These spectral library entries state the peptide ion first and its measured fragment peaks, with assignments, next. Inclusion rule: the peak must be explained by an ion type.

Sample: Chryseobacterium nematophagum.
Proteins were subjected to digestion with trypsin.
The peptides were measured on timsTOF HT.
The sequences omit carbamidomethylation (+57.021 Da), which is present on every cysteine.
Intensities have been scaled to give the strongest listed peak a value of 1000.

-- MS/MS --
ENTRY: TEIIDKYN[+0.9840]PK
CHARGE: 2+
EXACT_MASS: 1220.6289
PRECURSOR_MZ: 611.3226
1221.63 Th, 603 = precursor+
1120.59 Th, 32 = y9+
991.55 Th, 175 = y8+
978.48 Th, 1000 = b8+
960.46 Th, 81 = b8-H2O+
878.46 Th, 445 = y7+
863.45 Th, 44 = b7+
860.45 Th, 84 = y7-H2O+
845.45 Th, 23 = b7-H2O+
765.38 Th, 365 = y6+
700.38 Th, 37 = b6+
650.35 Th, 128 = y5+
522.25 Th, 65 = y4+
522.22 Th, 266 = int(DKYN[+0.9840])
457.27 Th, 56 = b4+
407.19 Th, 91 = int(DKY)
359.19 Th, 51 = y3+
357.21 Th, 28 = int(IDK)
344.18 Th, 185 = b3+
342.20 Th, 22 = int(IID)
244.17 Th, 149 = y2+
231.10 Th, 67 = b2+
Est. probability: 99%

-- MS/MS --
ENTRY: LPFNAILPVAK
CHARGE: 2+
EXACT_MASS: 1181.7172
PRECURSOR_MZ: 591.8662
1182.73 Th, 517 = precursor+
1069.64 Th, 520 = y10+
972.59 Th, 543 = y9+
955.56 Th, 81 = y9-NH3+
825.52 Th, 1000 = y8+
769.46 Th, 343 = b7+
711.48 Th, 216 = y7+
656.38 Th, 476 = b6+
640.44 Th, 160 = y6+
639.35 Th, 84 = b6-NH3+
583.35 Th, 122 = precursor-NH3++
543.30 Th, 289 = b5+
527.35 Th, 469 = y5+
526.81 Th, 110 = y10-NH3++
515.30 Th, 161 = a5+
430.21 Th, 310 = int(PFNA)
414.27 Th, 664 = y4+
413.26 Th, 70 = y8++
333.16 Th, 76 = int(FNA)
Est. probability: 99%

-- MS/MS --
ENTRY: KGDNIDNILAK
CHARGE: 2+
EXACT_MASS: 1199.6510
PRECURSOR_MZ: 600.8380
1072.56 Th, 387 = y10+
1054.55 Th, 239 = b10+
1026.56 Th, 38 = a10+
1015.55 Th, 80 = y9+
983.52 Th, 447 = b9+
966.49 Th, 67 = b9-NH3+
955.52 Th, 80 = a9+
900.51 Th, 94 = y8+
870.43 Th, 1000 = b8+
853.41 Th, 164 = b8-NH3+
852.42 Th, 29 = b8-H2O+
842.44 Th, 207 = a8+
786.48 Th, 140 = y7+
757.35 Th, 653 = b7+
740.33 Th, 245 = b7-NH3+
673.39 Th, 231 = y6+
643.31 Th, 240 = b6+
626.28 Th, 60 = b6-NH3+
591.82 Th, 108 = precursor-H2O++
558.36 Th, 126 = y5+
528.28 Th, 136 = b5+
511.25 Th, 80 = b5-NH3+
500.29 Th, 77 = a5+
483.25 Th, 26 = b9-H2O++
456.25 Th, 39 = int(IDNI)
444.32 Th, 60 = y4+
415.20 Th, 38 = b4+
398.17 Th, 57 = b4-NH3+
379.18 Th, 32 = b7++
370.17 Th, 56 = b7-H2O++
331.23 Th, 104 = y3+
301.15 Th, 48 = b3+
218.15 Th, 51 = y2+
Est. probability: 99%

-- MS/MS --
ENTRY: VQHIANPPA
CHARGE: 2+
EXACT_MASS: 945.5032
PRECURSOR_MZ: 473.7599
760.41 Th, 133 = b7+
743.39 Th, 41 = b7-NH3+
732.41 Th, 20 = a7+
663.36 Th, 1000 = b6+
646.33 Th, 151 = b6-NH3+
645.35 Th, 39 = b6-H2O+
635.36 Th, 149 = a6+
549.32 Th, 302 = b5+
531.31 Th, 23 = b5-H2O+
521.32 Th, 24 = a5+
478.28 Th, 184 = b4+
450.28 Th, 38 = a4+
450.25 Th, 13 = int(QHIA)
436.23 Th, 133 = int(HIAN)
365.19 Th, 313 = b3+
348.17 Th, 11 = b3-NH3+
347.18 Th, 22 = b3-H2O+
284.16 Th, 241 = y3+
266.12 Th, 16 = int(QH)
251.15 Th, 25 = int(HI)
Est. probability: 98%

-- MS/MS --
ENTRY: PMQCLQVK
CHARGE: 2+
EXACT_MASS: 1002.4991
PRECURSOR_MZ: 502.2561
1003.51 Th, 777 = precursor+
906.46 Th, 996 = y7+
889.43 Th, 71 = y7-NH3+
857.41 Th, 25 = b7+
775.41 Th, 1000 = y6+
758.39 Th, 331 = y6-NH3+
758.33 Th, 176 = b6+
741.31 Th, 20 = b6-NH3+
740.32 Th, 23 = b6-H2O+
647.36 Th, 365 = y5+
630.33 Th, 38 = y5-NH3+
630.28 Th, 122 = b5+
613.25 Th, 38 = b5-NH3+
602.28 Th, 28 = a5+
533.22 Th, 68 = int(MQCL)
517.19 Th, 195 = b4+
493.74 Th, 21 = precursor-NH3++
489.20 Th, 26 = a4+
487.32 Th, 89 = y4+
420.14 Th, 90 = int(MQC)
402.18 Th, 152 = int(QCL)
374.24 Th, 100 = y3+
357.21 Th, 69 = y3-NH3+
357.16 Th, 123 = b3+
356.23 Th, 64 = y3-H2O+
329.17 Th, 20 = a3+
289.10 Th, 21 = int(QC)
Est. probability: 99%

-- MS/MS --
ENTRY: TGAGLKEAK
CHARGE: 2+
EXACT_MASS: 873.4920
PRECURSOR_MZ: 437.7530
773.45 Th, 1000 = y8+
728.39 Th, 101 = b8+
716.44 Th, 587 = y7+
710.39 Th, 85 = b8-H2O+
657.36 Th, 312 = b7+
645.40 Th, 877 = y6+
639.35 Th, 121 = b7-H2O+
628.37 Th, 209 = y6-NH3+
588.37 Th, 438 = y5+
528.31 Th, 112 = b6+
475.29 Th, 298 = y4+
458.26 Th, 75 = y4-NH3+
457.28 Th, 239 = y4-H2O+
400.22 Th, 112 = b5+
372.22 Th, 65 = a5+
358.72 Th, 297 = y7++
347.20 Th, 253 = y3+
329.18 Th, 160 = b7++
Est. probability: 99%